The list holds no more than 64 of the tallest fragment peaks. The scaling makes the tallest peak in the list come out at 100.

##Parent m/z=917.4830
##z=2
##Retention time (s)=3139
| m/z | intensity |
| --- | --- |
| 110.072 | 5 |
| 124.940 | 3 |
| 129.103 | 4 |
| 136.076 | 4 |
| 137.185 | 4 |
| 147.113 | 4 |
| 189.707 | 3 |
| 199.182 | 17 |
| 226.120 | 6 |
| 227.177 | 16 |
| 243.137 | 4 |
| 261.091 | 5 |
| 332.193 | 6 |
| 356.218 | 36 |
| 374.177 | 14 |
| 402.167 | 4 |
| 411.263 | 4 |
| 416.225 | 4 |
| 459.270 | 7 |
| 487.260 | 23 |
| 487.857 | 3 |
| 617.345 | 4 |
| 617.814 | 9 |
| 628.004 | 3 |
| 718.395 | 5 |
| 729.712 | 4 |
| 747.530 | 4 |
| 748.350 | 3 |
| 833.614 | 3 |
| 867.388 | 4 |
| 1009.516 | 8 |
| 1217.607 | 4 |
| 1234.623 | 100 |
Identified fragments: immonium Y 136.08; a(2) 199.18; internal PQ 226.12; b(2) 227.18; internal IE 243.14; internal EM 261.09; b(3) 356.22; internal IEM 374.18; b(4) 487.26; y(5) 617.35; y(10)^2+ 617.81; y(6) 718.40; y(8) 1009.52; b(10) 1217.61; y(10) 1234.62
Top hit: IIEMIPQYQTSIQNR
Confidence: 99%
Modifications: none
Explained intensity: 78%
Source protein: Serine--tRNA ligase, mitochondrial (DIA4, P38705)
Protein positions: 26-40
Species: Saccharomyces cerevisiae

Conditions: The sample was prepared from Saccharomyces cerevisiae. The sample: material: mitochondria; genotype: wild type; method: Orbitrap Exploris 480, DDA positive mode. The proteins were cleaved with trypsin. Fragmented by HCD.